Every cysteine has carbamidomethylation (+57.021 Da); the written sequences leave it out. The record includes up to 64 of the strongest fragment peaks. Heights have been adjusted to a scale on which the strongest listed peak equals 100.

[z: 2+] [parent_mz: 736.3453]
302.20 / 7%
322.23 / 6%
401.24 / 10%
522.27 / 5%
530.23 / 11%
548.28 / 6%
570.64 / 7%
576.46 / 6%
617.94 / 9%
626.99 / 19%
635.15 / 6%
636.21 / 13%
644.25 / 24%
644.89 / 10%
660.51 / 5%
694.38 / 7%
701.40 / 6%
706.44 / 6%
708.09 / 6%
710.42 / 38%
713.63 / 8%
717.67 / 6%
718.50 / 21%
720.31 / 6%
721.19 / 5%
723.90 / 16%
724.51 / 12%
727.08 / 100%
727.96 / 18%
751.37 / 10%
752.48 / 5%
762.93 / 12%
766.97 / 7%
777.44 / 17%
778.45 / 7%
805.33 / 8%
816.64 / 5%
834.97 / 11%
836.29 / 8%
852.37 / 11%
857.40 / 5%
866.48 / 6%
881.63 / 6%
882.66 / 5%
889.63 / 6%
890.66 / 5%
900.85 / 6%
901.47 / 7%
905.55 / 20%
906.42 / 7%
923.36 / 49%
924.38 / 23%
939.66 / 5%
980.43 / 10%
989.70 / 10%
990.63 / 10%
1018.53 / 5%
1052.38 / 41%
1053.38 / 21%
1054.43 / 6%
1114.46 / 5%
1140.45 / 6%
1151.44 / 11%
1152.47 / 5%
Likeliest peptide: FATVEGDDNSIFR isolated at M+1, 90%; alternatively ALFCQTDEGGVFK, 5%
The evidence is split between these peptides.
PTMs: none; Monoisotopic mass: 1469.6787 Da; Precursor neutral mass: 1470.676 Da (M+1 peak); Residues whose order the peaks leave open: F1-A2, G6-D7, S10-I11, F12-R13
Peaks accounted for for the leading candidate: 302.20 -> b3-H2O | 322.23 -> y2 | 401.24 -> b4-H2O | 522.27 -> y4 | 530.23 -> b5-H2O | 548.28 -> b5 | 617.94 -> y11-H2O++ | 626.99 -> y11++ | 636.21 -> y5 | 720.31 -> b7 | 727.08 -> precursor-H2O++ | 751.37 -> y6 | 752.48 -> y6 iso1 | 923.36 -> y8 | 924.38 -> y8 iso1 | 1052.38 -> y9 | 1053.38 -> y9 iso1 | 1151.44 -> y10 | 1152.47 -> y10 iso1

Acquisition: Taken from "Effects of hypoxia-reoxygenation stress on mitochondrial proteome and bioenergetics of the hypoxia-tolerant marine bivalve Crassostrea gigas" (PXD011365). This sample is of Magallana gigas origin. Sample details: material: gill mitochondria; extract: phosphoprotein-enriched mitochondrial proteins. Proteins were proteolysed with trypsin. Fragment masses are of low resolution, good to about 0.5 m/z.